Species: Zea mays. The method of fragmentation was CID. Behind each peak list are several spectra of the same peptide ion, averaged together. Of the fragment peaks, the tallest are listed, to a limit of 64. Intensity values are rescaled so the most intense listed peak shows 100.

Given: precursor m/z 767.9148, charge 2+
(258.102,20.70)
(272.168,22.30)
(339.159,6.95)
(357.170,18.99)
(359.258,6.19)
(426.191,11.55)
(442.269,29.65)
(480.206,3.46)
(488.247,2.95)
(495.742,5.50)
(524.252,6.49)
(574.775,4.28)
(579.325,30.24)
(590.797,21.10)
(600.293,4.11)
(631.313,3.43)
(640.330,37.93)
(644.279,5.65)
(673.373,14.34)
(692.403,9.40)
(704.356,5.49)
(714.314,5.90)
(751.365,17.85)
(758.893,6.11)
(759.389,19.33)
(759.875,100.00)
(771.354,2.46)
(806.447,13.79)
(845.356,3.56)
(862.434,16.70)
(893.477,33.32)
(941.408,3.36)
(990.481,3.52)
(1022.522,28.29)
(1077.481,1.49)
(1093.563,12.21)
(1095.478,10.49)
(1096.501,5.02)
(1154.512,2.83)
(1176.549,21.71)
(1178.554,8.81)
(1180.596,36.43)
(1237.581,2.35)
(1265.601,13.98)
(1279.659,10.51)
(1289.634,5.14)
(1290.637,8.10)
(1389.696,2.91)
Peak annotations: 359.26 = y3 +IVK, 673.37 = y6 +QGE, 1265.60 = y11, 862.43 = b7, 990.48 = b8 +Q, 495.74 = b8^2, 524.25 = b9^2 +G, 1176.55 = b10 +E, 1289.63 = b11 +I, 771.35 = y7-17, 574.78 = y10-18^2, 758.89 = parent-18^2, 759.39 = parent-17^2, 1290.64 = b11 iso1
Call: RLVYTNDQGEIVK, 0.99
Intensity explained: 20%
Order not fixed by the main ion series: R1-L2, V3-D7, V12-K13